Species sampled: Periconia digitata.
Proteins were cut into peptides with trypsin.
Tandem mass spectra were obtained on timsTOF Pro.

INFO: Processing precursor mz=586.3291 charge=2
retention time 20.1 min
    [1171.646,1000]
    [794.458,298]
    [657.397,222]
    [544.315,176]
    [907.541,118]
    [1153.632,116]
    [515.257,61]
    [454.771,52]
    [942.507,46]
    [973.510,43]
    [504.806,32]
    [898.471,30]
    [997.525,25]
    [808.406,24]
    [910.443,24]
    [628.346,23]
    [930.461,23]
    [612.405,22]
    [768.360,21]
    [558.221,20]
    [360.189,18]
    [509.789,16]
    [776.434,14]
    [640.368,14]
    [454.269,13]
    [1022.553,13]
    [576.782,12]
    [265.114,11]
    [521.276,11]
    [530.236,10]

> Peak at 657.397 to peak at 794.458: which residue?
Observed difference: 137.061. Matching residue: histidine (H). Residue mass: 137.059.

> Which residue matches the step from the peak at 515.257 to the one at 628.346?
The spacing of 113.089 matches leucine or isoleucine (L/I), whose residue mass is 113.084.

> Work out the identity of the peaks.
544.315 y5; 657.397 y6; 794.458 y7; 907.541 y8; 454.269 y8(2+); 265.114 b2; 515.257 b4; 628.346 b5; 898.471 b8; 997.525 b9; 640.368 y6-NH3; 360.189 b3-H2O; 1171.646 parent

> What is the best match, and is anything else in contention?
1. YTLHINGVVR: 99%

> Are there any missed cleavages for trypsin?
Missed sites: 0.

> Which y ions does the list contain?
y5, y6, y7 and y8.

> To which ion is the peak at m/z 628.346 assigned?
Peak at m/z 628.346, assigned b5: the first 5 residues (YTLHI), charge 1+.